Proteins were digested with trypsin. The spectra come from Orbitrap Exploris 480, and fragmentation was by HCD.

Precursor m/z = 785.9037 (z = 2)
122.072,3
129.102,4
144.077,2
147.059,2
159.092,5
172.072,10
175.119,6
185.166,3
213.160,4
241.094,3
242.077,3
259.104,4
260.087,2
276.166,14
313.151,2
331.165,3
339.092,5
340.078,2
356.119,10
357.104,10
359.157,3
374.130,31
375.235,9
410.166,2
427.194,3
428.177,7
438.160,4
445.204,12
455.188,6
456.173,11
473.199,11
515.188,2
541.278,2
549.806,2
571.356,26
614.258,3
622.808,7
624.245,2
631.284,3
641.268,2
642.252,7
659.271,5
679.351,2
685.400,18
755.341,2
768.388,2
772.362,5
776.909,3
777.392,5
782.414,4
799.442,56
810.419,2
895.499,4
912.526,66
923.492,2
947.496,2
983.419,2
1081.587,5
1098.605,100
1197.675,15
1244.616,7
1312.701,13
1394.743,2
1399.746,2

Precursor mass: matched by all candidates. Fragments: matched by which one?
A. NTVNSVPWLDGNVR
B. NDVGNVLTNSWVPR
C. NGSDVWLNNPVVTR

Option C. b and y ions that find a matching peak: 1 for A, 1 for B and 16 for C.

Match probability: 0.99
Fragment assignments:
- 175.119: y_1 +R
- 276.166: y_2 +T
- 375.235: y_3 +V
- 571.356: y_5 +PV
- 685.400: y_6 +N
- 799.442: y_7 +N
- 912.526: y_8 +L
- 1098.605: y_9 +W
- 549.806: y_9 2+
- 1197.675: y_10 +V
- 1312.701: y_11 +D
- 172.072: b_2 +NG
- 259.104: b_3 +S
- 374.130: b_4 +D
- 473.199: b_5 +V
- 772.362: b_7 +WL
- 782.414: y_7-NH3
- 895.499: y_8-NH3
- 1081.587: y_9-NH3
- 241.094: b_3-H2O
- 242.077: b_3-NH3
- 356.119: b_4-H2O
- 357.104: b_4-NH3
- 455.188: b_5-H2O
- 456.173: b_5-NH3
- 641.268: b_6-H2O
- 642.252: b_6-NH3
- 755.341: b_7-NH3
- 983.419: b_9-NH3
- 144.077: a_2
- 445.204: a_5
- 777.392: prec-NH3 2+
- 260.087: int(GSD)
- 359.157: int(GSDV)
- 159.092: imm. W